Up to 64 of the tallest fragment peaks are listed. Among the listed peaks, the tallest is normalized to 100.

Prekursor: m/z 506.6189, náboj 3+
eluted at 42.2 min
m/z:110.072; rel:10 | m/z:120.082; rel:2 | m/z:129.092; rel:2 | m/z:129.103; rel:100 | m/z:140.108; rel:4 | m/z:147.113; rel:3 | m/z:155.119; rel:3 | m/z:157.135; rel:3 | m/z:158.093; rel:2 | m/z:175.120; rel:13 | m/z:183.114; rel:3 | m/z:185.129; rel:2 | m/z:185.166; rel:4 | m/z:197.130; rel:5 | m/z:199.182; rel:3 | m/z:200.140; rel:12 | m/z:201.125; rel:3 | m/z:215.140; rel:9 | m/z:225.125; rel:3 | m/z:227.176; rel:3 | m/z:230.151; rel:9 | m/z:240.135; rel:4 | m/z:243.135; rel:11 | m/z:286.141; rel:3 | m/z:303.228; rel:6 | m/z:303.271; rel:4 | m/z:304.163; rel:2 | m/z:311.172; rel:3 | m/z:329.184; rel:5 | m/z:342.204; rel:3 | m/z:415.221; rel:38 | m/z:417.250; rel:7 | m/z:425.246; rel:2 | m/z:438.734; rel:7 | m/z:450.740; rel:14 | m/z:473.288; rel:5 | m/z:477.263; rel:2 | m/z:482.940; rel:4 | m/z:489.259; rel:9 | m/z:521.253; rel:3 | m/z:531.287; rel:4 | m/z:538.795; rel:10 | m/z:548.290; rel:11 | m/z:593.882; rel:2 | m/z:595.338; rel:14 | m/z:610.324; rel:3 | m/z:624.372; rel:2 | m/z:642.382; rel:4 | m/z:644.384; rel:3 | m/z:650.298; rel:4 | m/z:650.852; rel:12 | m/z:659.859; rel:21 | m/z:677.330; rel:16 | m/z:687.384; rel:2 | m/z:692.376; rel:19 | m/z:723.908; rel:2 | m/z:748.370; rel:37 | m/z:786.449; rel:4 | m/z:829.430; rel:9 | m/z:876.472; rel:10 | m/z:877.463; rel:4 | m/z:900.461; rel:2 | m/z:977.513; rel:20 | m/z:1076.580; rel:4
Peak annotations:
175.120 y1 +R
304.163 y2 +E
417.250 y3 +L
548.290 y4 +M
677.330 y5 +E
748.370 y6 +A
876.472 y7 +K
438.734 y7(2+)
977.513 y8 +T
489.259 y8(2+)
1076.580 y9 +V
538.795 y9(2+)
595.338 y10(2+) +L
659.859 y11(2+) +E
723.908 y12(2+) +K
482.940 y12(3+)
200.140 b2 +AK
329.184 b3 +E
642.382 b6 +LVT
158.093 y1-17
650.852 y11-18(2+)
183.114 b2-17
311.172 b3-18
425.246 b4-17
624.372 b6-18
201.125 internal VT
215.140 internal EL-28
225.125 internal EL-18
230.151 internal TK
243.135 internal EL
342.204 internal ELV
What it could be:
#1 AKELVTKAEMLER, 99%
Modified residues: none
Mass error: +4.3 ppm
Bond coverage: 12 of 12
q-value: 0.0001
Protein match: Melanoma-associated antigen 4 (MAGEA4, P43358)
Measured neutral mass: 1516.835 Da
Order not fixed by the main ion series: none

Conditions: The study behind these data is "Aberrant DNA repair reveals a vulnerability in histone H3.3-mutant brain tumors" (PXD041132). The origin of the sample is Homo sapiens. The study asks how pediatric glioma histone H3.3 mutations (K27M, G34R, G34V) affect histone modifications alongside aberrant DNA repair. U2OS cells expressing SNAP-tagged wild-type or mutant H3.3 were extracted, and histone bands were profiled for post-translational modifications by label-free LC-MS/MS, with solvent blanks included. Sample details: strain: U2OS; material: cells (histone gel bands from total extract). The proteins underwent trypsin digestion. The instrument was Q Exactive HF, and the fragmentation method was HCD.